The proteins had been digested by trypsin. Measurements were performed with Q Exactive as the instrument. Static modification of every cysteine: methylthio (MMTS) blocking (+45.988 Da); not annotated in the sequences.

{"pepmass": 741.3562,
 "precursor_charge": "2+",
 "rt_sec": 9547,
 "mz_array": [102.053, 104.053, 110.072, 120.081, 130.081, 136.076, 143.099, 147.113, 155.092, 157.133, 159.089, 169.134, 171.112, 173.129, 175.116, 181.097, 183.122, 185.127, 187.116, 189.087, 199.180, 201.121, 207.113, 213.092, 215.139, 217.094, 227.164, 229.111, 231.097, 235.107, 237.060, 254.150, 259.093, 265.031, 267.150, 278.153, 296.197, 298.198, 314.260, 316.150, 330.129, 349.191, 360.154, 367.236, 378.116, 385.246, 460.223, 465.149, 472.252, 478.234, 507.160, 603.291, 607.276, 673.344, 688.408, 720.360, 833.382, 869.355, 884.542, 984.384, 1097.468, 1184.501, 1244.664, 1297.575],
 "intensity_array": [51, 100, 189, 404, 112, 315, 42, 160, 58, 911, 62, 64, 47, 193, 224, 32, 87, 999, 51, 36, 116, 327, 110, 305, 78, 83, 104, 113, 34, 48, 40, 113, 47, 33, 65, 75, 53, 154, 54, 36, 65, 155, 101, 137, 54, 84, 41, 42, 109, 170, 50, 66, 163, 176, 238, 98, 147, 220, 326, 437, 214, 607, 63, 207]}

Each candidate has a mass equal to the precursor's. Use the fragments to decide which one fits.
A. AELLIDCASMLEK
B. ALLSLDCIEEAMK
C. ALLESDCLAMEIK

ALLSLDCIEEAMK, candidate B. b and y ions matched in the spectrum: 1 for A, 13 for B and 4 for C.

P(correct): 99%
Matched peaks:
- y1, 147.113
- y2, 278.153
- y3, 349.191
- y4, 478.234
- y5, 607.276
- y6, 720.360
- y7, 869.355
- y8, 984.384
- y9, 1097.468
- y10, 1184.501
- y11, 1297.575
- b2, 185.127
- b4, 385.246
- y4-H2O, 460.223
- b4-H2O, 367.236
- a2, 157.133
- int(EE-CO), 231.097
- int(EE), 259.093
- int(DC), 265.031
- int(SLD), 316.150
- int(EEA), 330.129
- int(LDC), 378.116
- int(SLDC), 465.149
- int(DCIE), 507.160
- immonium M, 104.053